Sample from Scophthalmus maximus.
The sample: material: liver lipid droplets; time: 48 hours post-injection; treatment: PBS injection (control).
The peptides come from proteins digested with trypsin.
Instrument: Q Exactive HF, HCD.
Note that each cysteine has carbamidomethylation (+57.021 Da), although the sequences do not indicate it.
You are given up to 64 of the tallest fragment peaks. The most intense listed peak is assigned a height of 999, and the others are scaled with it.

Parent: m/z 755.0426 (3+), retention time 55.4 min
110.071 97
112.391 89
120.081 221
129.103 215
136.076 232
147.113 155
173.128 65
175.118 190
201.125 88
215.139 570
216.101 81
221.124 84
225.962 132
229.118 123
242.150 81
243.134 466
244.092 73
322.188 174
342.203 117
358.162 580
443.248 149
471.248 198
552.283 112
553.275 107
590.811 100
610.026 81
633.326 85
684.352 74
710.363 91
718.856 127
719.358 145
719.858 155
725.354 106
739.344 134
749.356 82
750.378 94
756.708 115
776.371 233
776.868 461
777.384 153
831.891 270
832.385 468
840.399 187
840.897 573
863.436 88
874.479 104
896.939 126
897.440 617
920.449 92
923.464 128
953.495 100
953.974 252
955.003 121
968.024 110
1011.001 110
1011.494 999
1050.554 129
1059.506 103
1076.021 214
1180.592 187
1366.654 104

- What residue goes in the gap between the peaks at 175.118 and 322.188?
  With a residue mass of 147.068, phenylalanine (F) matches the gap of 147.070.

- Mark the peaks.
  358.16 [b3+] | 215.14 [a2+] | 243.13 [b2+] | 831.89 [y14-NH3++] | 776.37 [y13++] | 120.08 [F immonium] | 471.25 [b4+] | 175.12 [y1+] | 840.40 [y14++] | 322.19 [y2+] | 719.86 [y12++ 2nd isotope] | 443.25 [a4+] | 719.36 [y12++ isotope] | 1050.55 [y8+] | 718.86 [y12++] | 896.94 [y15++] | 342.20 [DLL internal] | 552.28 [y4+] | 1011.00 [y17++] | 953.50 [y16++] | 749.36 [p-NH3+++]

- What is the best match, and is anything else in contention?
  LEDLLQDAADEKEQLTEFR (0.99)